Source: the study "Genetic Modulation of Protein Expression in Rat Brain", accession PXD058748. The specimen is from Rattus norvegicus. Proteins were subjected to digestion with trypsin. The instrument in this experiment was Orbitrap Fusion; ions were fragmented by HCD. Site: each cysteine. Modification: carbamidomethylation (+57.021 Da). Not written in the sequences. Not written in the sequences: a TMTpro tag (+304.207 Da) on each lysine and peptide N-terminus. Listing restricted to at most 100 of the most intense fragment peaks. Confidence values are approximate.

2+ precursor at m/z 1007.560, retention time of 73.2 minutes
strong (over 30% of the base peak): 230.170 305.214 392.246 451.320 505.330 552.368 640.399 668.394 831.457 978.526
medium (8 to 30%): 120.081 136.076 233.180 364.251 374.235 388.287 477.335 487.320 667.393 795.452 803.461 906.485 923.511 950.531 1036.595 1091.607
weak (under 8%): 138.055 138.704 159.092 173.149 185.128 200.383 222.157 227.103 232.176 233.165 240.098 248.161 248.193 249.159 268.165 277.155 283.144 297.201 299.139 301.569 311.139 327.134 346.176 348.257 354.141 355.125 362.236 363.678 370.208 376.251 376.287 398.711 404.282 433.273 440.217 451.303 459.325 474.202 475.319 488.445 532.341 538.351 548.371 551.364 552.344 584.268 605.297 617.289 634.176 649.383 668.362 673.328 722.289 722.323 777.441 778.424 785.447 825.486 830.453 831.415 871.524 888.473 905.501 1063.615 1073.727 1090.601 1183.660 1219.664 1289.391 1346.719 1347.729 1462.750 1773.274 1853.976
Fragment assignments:
y1 451.320
y2 552.368
y3 667.393
y4 795.452
y5 923.511
y6 1036.595
y7 1183.660
y8 1346.719
b1 392.246
b2 505.330
b3 668.394
b4 831.457
b5 978.526
b6 1091.607
b7 1219.664
b8 1347.729
b9 1462.750
y3-H2O 649.383
y4-H2O 777.441
y4-NH3 778.424
y5-H2O 905.501
y5-NH3 906.485
b2-H2O 487.320
a1 364.251
a2 477.335
a3 640.399
a4 803.461
a5 950.531
a6 1063.615
internal LY-CO 249.159
internal LY 277.155
internal YF-CO 283.144
internal YY-CO 299.139
internal YF 311.139
internal YY 327.134
internal IQQ 370.208
internal LYY 440.217
internal YYF 474.202
immonium F 120.081
immonium Y 136.076
tag ion 305.214
Assignment: SLYYFIQQDTK [0.99]
Monoisotopic mass: 2013.1068 Da; Share of listed intensity explained: 76%; Bonds covered: 10 of 10; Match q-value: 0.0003; Measured neutral mass: 2013.105 Da; Order taken from the database: none